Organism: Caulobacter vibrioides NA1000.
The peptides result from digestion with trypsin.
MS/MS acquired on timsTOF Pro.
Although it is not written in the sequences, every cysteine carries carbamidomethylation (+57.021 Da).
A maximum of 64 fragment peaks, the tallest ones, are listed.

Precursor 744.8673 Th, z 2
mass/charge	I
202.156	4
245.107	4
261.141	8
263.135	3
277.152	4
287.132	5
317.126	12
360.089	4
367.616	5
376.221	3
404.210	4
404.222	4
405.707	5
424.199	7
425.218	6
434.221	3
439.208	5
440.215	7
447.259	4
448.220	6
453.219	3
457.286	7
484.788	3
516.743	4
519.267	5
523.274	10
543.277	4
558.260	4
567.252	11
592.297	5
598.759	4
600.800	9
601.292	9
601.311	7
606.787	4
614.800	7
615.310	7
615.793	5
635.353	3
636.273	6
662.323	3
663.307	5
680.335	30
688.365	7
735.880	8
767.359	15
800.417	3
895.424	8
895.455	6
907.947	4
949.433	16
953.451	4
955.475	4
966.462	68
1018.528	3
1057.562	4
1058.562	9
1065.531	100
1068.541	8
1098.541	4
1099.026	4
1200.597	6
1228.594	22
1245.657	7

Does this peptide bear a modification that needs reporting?
None to report.

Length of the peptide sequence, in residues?
Peptide length = 13 residues.

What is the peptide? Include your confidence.
SHDLNLSQAVYLE
Assignment confidence: secure

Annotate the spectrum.
261.141 = y2, 523.274 = y4, 567.252 = b5, 680.335 = b6, 895.424 = b8, 448.220 = b8++, 966.462 = b9, 1065.531 = b10, 1228.594 = b11, 614.800 = b11++, 1018.528 = y9-H2O, 662.323 = b6-H2O, 663.307 = b6-NH3, 439.208 = b8-H2O++, 949.433 = b9-NH3, 1200.597 = a11, 277.152 = int(YL), 287.132 = int(SQA), 376.221 = int(VYL), 447.259 = int(AVYL)

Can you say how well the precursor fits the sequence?
Calculated m/z 744.8701 implies an error of -3.7 ppm.